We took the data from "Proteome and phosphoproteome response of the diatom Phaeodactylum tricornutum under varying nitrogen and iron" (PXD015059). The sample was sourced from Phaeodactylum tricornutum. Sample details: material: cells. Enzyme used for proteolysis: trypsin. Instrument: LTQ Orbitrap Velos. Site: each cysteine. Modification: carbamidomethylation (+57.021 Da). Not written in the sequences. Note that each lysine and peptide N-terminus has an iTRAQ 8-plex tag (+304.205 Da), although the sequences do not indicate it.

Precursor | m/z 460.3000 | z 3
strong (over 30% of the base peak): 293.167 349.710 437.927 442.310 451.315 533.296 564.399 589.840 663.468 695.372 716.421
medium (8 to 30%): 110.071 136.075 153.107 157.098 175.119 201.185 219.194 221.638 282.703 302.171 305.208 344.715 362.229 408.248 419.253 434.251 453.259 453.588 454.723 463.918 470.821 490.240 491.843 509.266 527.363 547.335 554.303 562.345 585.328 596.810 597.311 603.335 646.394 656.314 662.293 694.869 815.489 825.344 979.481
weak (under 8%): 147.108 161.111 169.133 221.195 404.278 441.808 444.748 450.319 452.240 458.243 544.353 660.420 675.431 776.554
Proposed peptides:
1) NPSIVIK (firm)
PTMs: only the fixed ones | Calculated mass: 1377.8805 Da | Precursor error: -1.7 ppm | Cleavages seen: 5 of 6 | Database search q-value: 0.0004 | Source protein: WW domain-containing protein (PHATR_43786, B5Y5W1) | Species: Phaeodactylum tricornutum | Neutral mass: 1377.878 Da
Annotation: 451.315 (y_1); 564.399 (y_2); 663.468 (y_3); 716.421 (b_4); 815.489 (b_5); 419.253 (b_1); 603.335 (b_3); 585.328 (b_3-H2O); 282.703 (y_2++); 776.554 (y_4)